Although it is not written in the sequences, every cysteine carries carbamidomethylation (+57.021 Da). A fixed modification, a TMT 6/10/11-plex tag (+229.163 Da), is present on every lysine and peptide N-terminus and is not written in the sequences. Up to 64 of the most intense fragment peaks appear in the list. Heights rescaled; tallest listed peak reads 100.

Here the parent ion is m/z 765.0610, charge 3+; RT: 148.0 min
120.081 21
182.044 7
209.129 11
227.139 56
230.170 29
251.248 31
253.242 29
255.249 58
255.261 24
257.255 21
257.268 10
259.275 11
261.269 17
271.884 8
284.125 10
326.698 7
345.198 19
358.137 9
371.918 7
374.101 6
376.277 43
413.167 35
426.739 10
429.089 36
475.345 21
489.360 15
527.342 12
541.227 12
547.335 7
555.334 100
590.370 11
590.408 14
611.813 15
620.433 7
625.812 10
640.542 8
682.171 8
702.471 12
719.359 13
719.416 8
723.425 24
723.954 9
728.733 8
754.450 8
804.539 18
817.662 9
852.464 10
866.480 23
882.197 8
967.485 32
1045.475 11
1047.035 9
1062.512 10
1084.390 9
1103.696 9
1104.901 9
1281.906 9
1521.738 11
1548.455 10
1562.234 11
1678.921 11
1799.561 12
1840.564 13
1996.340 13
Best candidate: DPLPAEDM[Oxidation]AEIFEDVK (confident, 99%)
Elemental formula: C96[13C]8H163N19[15N]2O34S
Theoretical neutral mass: 2292.1601 Da
Error: +0.5 ppm
Share of listed intensity explained: 36%
Backbone bonds with an ion: 10 of 15
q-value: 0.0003
Source protein: Alanine--glyoxylate aminotransferase 2, mitochondrial (A0A3Q2D6X2)
Residues: 455-470
Precursor neutral mass: 2292.161 Da
Assignments:
  376.277 y1
  475.345 y2
  590.370 y3
  719.416 y4
  866.480 y5
  345.198 b1
  555.334 b3
  723.425 b5
  852.464 b6
  967.485 b7
  527.342 a3
  413.167 internal-PAED
  120.081 imm. F
  230.170 whole tag

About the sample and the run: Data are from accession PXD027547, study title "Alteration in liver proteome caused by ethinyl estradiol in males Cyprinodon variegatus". Organism(s): Cyprinodon variegatus. Liver proteins extracted in urea/thiourea/CHAPS by sonication, acetone precipitated, trypsin digested, TMT10-plex labelled, pooled, high-pH reversed-phase fractionated into 8 fractions; nanoLC (EASY-nLC) ESI-MS/MS on LTQ Orbitrap Elite. The sample: run type: fraction series; material: liver; sex: male; TMT mix: 5 ethinyl estradiol 100 ng/L pools and 5 solvent control (DMSO) pools; time: 7 days exposure. Proteolysis was carried out with trypsin. Acquired on LTQ Orbitrap Elite.